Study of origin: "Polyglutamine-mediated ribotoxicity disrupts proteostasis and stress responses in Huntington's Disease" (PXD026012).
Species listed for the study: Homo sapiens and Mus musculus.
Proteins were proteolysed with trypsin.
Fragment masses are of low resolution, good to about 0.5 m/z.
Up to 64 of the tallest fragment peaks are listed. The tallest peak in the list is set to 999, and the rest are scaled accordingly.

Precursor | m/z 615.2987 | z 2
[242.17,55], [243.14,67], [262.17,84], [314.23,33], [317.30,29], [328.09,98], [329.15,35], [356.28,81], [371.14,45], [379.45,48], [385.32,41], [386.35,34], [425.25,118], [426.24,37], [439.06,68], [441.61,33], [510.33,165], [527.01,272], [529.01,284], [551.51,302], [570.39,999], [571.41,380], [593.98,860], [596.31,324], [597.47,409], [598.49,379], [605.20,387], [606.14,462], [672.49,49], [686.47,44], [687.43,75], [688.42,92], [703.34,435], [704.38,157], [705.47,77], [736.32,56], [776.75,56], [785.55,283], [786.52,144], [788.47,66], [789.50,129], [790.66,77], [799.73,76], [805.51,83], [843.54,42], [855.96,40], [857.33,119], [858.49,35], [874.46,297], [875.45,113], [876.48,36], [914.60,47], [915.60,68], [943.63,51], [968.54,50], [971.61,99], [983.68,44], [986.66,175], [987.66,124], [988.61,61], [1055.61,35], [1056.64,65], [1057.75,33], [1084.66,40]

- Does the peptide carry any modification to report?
  Modified: yes (carbamylation on K5).

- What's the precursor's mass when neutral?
  Take the m/z, subtract 1.00728, multiply what remains by 2, and you get 1228.583 Da.

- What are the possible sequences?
  GANLK(carb)DYYSR
Estimated confidence: 0.90

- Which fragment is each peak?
  b3 at 243.14 | y2 at 262.17 | b4 at 356.28 | y3 at 425.25 | y3 iso1 at 426.24 | b5-NH3 at 510.33 | y8(2+) at 551.51 | precursor-H2O(2+) at 606.14 | y5 at 703.34 | y5 iso1 at 704.38 | b7-NH3 at 788.47 | b7 at 805.51 | y6-NH3 at 857.33 | y6-NH3 iso1 at 858.49 | y6 at 874.46 | y6 iso1 at 875.45 | b8 at 968.54 | b9 at 1055.61

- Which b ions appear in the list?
  b3, b4, b7, b8 and b9.

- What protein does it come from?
  ATP-dependent RNA helicase A (DHX9, Q08211, Homo sapiens), residues 142 to 151 (shared; other genes: 1).

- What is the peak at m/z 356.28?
  The peak at m/z 356.28 is assigned to b4, which represents the first 4 residues (GANL), charge 1+.

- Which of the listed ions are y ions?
  y2, y3, y5, y6 and y8.